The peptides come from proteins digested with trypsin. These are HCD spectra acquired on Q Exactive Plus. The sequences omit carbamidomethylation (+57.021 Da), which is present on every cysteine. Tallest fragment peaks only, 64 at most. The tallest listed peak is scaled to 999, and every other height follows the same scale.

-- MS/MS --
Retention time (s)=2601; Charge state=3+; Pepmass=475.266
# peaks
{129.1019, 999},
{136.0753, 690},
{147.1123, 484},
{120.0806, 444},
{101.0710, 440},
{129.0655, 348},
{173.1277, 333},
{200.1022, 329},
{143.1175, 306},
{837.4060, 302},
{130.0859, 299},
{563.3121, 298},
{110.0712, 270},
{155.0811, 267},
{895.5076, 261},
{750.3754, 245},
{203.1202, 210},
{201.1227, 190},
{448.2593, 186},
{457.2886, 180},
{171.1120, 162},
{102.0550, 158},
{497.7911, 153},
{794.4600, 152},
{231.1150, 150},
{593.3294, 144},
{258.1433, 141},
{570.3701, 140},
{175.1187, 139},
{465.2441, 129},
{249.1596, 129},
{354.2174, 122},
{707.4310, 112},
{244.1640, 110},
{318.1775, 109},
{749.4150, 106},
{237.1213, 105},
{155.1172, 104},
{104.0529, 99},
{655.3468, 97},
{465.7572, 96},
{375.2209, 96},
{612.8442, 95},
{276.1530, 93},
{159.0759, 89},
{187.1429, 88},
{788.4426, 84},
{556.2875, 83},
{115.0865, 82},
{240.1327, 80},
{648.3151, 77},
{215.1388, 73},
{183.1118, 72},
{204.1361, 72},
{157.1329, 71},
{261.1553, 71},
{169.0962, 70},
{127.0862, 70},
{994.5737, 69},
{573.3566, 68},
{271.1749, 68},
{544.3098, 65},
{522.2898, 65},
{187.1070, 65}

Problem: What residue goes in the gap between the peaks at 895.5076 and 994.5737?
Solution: The gap equals 99.0661 and corresponds to valine (V), which has a residue mass of 99.0684.

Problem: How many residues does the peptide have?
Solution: It contains 14 residues.

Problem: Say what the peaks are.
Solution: y(1) +K = 147.1123; y(2) +P = 244.1640; y(4) +GR = 457.2886; y(5) +L = 570.3701; y(6) +H = 707.4310; y(6) 2+ = 354.2174; y(7) +S = 794.4600; y(8) +T = 895.5076; y(8) 2+ = 448.2593; y(9) +V = 994.5737; y(9) 2+ = 497.7911; y(10) 2+ +M = 563.3121; y(11) 2+ +V = 612.8442; b(2) +GA = 129.0655; b(3) +A = 200.1022; y(1)-H2O = 129.1019; y(1)-NH3 = 130.0859; a(2) = 101.0710; imm(M) = 104.0529; imm(H) = 110.0712

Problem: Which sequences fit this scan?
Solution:
* GAAVMVTSHLGRPK (confidence 99%)

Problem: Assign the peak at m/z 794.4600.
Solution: m/z 794.4600 is labelled y(7), which refers to the last 7 residues (SHLGRPK), charge 1+.

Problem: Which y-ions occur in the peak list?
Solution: y1, y2, y4, y5, y6, y7, y8, y9, y10 and y11.

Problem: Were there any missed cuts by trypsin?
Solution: No site was missed.